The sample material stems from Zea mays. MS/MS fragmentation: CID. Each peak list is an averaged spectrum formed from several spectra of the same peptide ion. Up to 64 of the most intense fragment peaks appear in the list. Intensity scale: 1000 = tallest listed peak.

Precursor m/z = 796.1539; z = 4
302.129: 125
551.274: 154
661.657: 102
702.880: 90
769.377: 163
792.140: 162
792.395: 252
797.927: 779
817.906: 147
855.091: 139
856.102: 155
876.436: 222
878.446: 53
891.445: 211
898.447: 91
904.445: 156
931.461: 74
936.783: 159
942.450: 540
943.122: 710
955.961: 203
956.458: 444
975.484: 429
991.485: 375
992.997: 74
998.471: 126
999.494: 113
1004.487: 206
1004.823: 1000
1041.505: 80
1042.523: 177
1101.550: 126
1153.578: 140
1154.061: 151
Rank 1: GLSVDFKEPQVAEFDDLEEDKFLNAVVK (90%)
Modifications: none
Calculated monoisotopic mass: 3180.5867 Da
Bonds covered: 11 of 27
Stretches of unproven order: G1-L2, D5-F6, K7-E8, P9-Q10, L17-K28
Ions assigned:
302.129,internal SVD
551.274,b(10)^2+
702.880,y(12)^2+
769.377,y(20)^3+
817.906,y(14)^2+
855.091,y(22)^3+
876.436,b(8)
891.445,y(15)^2+
942.450,y(24)^3+
955.961,y(16)^2+
956.458,b(9)-17
975.484,y(25)^3+
991.485,y(17)^2+
1004.487,y(26)^3+
1101.550,b(10)
1153.578,y(20)^2+
1154.061,y(20)^2+ isotope